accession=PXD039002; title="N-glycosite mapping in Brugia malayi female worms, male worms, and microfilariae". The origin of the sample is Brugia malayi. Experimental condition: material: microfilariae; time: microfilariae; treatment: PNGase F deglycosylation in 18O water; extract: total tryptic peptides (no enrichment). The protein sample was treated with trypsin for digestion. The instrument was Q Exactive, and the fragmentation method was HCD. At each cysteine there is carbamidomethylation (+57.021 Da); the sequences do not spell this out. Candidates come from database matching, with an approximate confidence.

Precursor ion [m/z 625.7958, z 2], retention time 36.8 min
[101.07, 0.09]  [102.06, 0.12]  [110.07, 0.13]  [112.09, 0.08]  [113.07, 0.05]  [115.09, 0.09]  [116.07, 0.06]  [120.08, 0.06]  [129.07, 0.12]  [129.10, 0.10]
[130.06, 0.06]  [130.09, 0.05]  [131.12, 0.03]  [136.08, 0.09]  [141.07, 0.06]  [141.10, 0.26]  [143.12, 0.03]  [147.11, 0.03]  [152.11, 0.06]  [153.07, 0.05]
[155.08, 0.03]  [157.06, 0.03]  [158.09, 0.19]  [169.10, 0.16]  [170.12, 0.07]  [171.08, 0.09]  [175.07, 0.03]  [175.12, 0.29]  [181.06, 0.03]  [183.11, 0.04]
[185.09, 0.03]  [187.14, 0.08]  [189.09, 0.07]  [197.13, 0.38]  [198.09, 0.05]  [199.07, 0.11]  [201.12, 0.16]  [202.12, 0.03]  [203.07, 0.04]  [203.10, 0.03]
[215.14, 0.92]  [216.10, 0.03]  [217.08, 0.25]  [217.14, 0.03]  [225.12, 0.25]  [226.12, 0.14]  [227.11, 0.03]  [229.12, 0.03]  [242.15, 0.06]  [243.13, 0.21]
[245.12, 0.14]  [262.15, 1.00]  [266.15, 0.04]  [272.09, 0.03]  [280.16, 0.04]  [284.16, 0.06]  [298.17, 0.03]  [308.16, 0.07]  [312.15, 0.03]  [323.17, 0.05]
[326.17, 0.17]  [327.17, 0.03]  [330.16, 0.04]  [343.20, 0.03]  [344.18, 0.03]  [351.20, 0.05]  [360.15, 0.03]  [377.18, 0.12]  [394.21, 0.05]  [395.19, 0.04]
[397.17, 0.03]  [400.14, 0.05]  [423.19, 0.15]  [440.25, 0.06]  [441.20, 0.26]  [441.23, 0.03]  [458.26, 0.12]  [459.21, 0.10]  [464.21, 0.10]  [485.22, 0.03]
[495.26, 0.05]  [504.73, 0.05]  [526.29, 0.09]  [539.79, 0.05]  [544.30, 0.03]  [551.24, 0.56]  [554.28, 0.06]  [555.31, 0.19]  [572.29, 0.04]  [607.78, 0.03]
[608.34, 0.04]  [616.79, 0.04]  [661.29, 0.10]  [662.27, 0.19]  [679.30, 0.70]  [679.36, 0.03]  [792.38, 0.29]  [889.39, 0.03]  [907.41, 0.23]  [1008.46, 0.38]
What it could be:
1. ELTDIQSSDSR - high
Mods: none
Formula: C49H83N15O23
Theoretical neutral mass: 1249.5786 Da
Mass error: -1.3 ppm
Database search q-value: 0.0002
Source protein: E2 ubiquitin-conjugating enzyme (A0A8L7T8Z8)
Organism: Brugia malayi
Stretches of unproven order: E1-L2
Ion assignments:
* 101.07 = Imm-Q
* 102.06 = a(1)
* 112.09 = Imm-R-NH3
* 157.06 = int. SS-H2O
* 158.09 = y(1)-NH3
* 175.07 = int. SS
* 175.12 = y(1)
* 189.09 = int. TD-CO
* 198.09 = int. QS-H2O
* 199.07 = int. TD-H2O
* 201.12 = int. DI-CO
* 203.07 = int. SD
* 215.14 = a(2)
* 216.10 = int. QS
* 217.08 = int. TD
* 225.12 = b(2)-H2O
* 229.12 = int. DI
* 242.15 = int. IQ
* 243.13 = b(2)
* 245.12 = y(2)-NH3
* 262.15 = y(2)
* 312.15 = int. LTD-H2O
* 326.17 = b(3)-H2O
* 330.16 = int. LTD
* 344.18 = b(3)
* 360.15 = y(3)-NH3
* 377.18 = y(3)
* 441.20 = b(4)-H2O
* 459.21 = b(4)
* 464.21 = y(4)
* 504.73 = y(9)^2
* 544.30 = a(5)
* 551.24 = y(5)
* 554.28 = b(5)-H2O
* 572.29 = b(5)
* 616.79 = p-H2O^2
* 661.29 = y(6)-H2O
* 662.27 = y(6)-NH3
* 679.30 = y(6)
* 792.38 = y(7)
* 889.39 = y(8)-H2O
* 907.41 = y(8)
* 1008.46 = y(9)